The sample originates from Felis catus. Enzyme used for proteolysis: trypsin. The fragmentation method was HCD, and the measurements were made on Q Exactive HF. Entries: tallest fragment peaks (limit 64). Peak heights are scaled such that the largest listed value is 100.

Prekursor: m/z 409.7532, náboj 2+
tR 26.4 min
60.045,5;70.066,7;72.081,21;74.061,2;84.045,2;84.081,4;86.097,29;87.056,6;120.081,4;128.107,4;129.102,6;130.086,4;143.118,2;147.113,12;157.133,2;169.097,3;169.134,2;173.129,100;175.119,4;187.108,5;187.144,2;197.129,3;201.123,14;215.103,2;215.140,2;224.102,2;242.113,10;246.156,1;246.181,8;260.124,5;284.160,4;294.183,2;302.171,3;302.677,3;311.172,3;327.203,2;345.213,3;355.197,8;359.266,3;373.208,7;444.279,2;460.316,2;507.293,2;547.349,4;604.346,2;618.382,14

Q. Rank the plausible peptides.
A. SLASTLVK [0.99]

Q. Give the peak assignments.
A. a1 = 60.045, immonium V = 72.081, immonium T = 74.061, immonium K-NH3 = 84.081, immonium L/I = 86.097, y1-H2O = 129.102, y1-NH3 = 130.086, y1 = 147.113, a2 = 173.129, internal TL-CO = 187.144, internal TL-H2O = 197.129, b2 = 201.123, internal TL = 215.140, internal AST-H2O = 242.113, y2 = 246.181, internal AST = 260.124, internal STL-H2O = 284.160, internal STL = 302.171, y3 = 359.266, internal LAST = 373.208, y4 = 460.316, y5 = 547.349, y6 = 618.382